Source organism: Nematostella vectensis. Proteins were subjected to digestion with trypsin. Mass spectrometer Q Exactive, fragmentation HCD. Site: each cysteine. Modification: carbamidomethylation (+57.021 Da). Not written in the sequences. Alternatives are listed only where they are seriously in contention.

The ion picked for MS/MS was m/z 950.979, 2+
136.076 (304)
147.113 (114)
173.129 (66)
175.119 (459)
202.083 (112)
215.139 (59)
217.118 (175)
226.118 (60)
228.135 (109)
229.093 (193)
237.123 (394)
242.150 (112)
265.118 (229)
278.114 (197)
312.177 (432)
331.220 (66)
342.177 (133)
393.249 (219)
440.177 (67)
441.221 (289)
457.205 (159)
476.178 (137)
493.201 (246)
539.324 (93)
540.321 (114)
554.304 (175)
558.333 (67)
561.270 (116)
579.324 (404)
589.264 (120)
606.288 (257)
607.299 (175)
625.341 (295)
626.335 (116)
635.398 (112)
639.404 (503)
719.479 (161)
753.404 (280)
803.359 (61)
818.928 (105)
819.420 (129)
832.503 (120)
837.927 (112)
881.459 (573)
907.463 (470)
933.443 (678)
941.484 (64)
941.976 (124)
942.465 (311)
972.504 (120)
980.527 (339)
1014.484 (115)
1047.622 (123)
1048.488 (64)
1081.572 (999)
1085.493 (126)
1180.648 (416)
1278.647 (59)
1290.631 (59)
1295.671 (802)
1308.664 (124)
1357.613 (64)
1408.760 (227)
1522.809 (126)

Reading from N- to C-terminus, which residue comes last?
R, that is, arginine.

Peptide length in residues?
16 residues in total.

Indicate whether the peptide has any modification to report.
No modifications to list.

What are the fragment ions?
y1 +R (175.119), y2 +H (312.177), y3 +E (441.221), y4 +L (554.304), y5 +A (625.341), y6 +Q (753.404), y7 +Q (881.459), y8 +V (980.527), y9 +T (1081.572), y10 +V (1180.648), y11 +D (1295.671), y12 +L (1408.760), y13 +N (1522.809), y14++ +N (818.928), b2 +TY (265.118), b4 +NN (493.201), b5 +L (606.288), y11-NH3 (1278.647), b4-NH3 (476.178), b5-NH3 (589.264), b7-NH3 (803.359), a2 (237.123), parent-H2O++ (941.976), parent-NH3++ (942.465), NL internal (228.135), NN internal (229.093), YN internal (278.114), NNL internal (342.177), NNLD internal (457.205), imm(Y) (136.076)

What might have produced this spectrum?
TYNNLDVTVQQALEHR
Est. probability: 99%

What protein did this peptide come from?
CBS domain-containing protein (NEMVEDRAFT_v1g163878, A7RXK5), residues 396 to 411.